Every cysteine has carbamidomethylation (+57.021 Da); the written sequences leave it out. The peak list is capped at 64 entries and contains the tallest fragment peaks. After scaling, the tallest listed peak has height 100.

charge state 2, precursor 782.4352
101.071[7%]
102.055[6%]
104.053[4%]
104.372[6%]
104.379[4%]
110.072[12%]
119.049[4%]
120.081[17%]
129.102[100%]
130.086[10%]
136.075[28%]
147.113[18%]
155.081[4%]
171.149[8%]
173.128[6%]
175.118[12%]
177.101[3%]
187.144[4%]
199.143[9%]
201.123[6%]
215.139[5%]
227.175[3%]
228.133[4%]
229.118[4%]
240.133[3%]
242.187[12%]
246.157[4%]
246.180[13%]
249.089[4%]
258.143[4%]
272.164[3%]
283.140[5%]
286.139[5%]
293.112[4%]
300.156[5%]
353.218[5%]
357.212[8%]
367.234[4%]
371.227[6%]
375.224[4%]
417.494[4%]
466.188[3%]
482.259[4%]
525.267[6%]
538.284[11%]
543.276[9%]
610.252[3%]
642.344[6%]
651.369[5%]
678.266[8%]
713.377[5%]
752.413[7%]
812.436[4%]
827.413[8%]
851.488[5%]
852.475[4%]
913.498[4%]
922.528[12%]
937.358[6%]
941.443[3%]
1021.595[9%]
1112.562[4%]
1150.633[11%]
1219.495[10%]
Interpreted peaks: 129.102: y1-H2O+; 136.075: immonium Y; 147.113: y1+; 246.180: y2+; 922.528: y8+; 538.284: y4+; 1150.633: y10+; 130.086: y1-NH3+; 1021.595: y9+; 543.276: b5+; 357.212: y3-H2O+; 752.413: y6+; 642.344: b6+; 102.055: immonium E; 371.227: int(LKE); 525.267: b5-H2O+; 286.139: b3+; 300.156: int(EVA); 353.218: int(LKE-H2O); 651.369: y5+; 851.488: y7+; 713.377: b7+; 375.224: y3+; 258.143: a3+; 913.498: b9+
First choice: GDLKEVAVTIYEVK (confidence 99%)
Chemical formula: C71H118N16O23 | Theoretical neutral mass: 1562.8556 Da | Intensity explained: 57% | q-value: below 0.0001 | Protein match: Receptor family ligand-binding protein (L490_1822, A0ABR4RCL6) | Residues: 385-398 | Measured neutral mass: 1562.856 Da

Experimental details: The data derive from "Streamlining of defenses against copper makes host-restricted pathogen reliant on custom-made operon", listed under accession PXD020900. This one is from Bordetella bronchiseptica. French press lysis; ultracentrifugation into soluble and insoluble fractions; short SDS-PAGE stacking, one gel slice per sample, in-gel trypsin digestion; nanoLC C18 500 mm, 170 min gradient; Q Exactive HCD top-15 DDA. Sample details: material: cells; medium: Stainer-Scholte medium. Proteins were subjected to digestion with trypsin. Spectra were acquired on Q Exactive.